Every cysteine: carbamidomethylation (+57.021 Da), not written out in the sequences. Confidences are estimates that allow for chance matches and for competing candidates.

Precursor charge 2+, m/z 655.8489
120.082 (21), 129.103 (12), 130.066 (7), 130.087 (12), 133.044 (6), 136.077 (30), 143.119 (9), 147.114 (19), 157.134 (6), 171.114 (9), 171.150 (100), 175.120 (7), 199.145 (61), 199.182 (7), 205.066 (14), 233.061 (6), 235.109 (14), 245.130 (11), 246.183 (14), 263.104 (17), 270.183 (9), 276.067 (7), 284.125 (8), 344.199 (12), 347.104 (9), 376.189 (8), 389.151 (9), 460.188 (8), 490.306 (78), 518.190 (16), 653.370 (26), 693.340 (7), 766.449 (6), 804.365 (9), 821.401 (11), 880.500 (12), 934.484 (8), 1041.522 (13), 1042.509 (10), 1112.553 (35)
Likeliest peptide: VVACN[Deamidated]LYPFVK [99%]
Monoisotopic mass: 1309.6740 Da
Error: +7.0 ppm
Explained intensity: 77%
Source protein: Bifunctional purine biosynthesis protein ATIC (ATIC, P31939)
Position in protein: 98-108
Protein's organism: Homo sapiens
Precursor neutral mass: 1309.683 Da
Matched peaks:
immonium F 120.082
y(1)-H2O 129.103
y(1)-NH3 130.087
immonium C(cam) 133.044
immonium Y 136.077
VA-CO internal 143.119
y(1) 147.114
VA internal 171.114
a(2) 171.150
b(2) 199.145
PF internal 245.130
y(2) 246.183
b(3) 270.183
CN[Deamidated] internal 276.067
PFV internal 344.199
ACN[Deamidated] internal 347.104
CN[Deamidated]L internal 389.151
ACN[Deamidated]L internal 460.188
y(4) 490.306
y(5) 653.370
y(6) 766.449
b(7)-NH3 804.365
y(8) 1041.522
y(9) 1112.553

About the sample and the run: The origin of the sample is Homo sapiens. Recorded for this sample: method: Q Exactive, LC-MS/MS. Proteolysis: trypsin. The fragments were produced by HCD.